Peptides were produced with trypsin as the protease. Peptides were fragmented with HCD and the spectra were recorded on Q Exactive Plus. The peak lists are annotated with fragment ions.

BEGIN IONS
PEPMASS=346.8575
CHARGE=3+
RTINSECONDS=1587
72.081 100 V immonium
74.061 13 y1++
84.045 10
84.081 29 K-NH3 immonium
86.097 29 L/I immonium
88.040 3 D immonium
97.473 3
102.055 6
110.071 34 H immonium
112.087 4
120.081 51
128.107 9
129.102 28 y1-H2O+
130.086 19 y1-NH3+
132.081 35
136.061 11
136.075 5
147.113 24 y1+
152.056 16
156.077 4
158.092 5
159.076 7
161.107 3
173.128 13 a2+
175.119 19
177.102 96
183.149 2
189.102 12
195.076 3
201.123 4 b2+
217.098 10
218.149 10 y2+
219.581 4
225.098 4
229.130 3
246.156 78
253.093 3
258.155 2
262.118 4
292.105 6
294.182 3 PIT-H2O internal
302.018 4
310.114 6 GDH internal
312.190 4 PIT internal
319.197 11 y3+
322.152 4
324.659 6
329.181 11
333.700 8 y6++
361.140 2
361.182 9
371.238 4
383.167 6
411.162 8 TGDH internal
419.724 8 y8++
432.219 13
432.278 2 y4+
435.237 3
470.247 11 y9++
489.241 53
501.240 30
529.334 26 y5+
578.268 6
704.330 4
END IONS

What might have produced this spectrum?
VTGDHPITAK - near certain

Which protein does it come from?
Sodium/potassium-transporting ATPase subunit alpha-1 (Atp1a1, Q8VDN2), residues 616 to 625 (other genes whose proteins hold it: 5).

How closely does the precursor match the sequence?
With a calculated m/z of 346.8575, the error comes to +0.1 ppm.